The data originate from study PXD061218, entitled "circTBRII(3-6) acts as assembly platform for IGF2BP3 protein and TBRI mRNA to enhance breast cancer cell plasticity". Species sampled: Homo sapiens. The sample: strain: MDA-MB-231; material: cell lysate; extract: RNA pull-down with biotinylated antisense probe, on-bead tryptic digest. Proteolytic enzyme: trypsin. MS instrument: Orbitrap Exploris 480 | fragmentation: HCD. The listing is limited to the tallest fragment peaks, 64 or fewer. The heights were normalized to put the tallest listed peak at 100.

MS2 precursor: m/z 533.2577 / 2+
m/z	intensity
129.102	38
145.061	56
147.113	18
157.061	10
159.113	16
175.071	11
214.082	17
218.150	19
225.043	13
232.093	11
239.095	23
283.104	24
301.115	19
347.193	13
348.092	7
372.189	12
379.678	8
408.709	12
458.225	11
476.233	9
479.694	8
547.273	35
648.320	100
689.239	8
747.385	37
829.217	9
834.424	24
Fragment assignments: y1-H2O+ 129.102; b2+ 145.061; y1+ 147.113; int(SS-H2O) 157.061; int(SS) 175.071; b3-H2O+ 214.082; y2+ 218.150; b3+ 232.093; b4-H2O+ 301.115; y3+ 347.193; y8-H2O++ 408.709; y4-H2O+ 458.225; y4+ 476.233; y5+ 547.273; y6+ 648.320; y7+ 747.385; y8+ 834.424
Suggested sequence: SGSSVTAEEAK
Certainty: very high, 99%
PTMs: none; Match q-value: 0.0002; Termini: one end was not made by the enzyme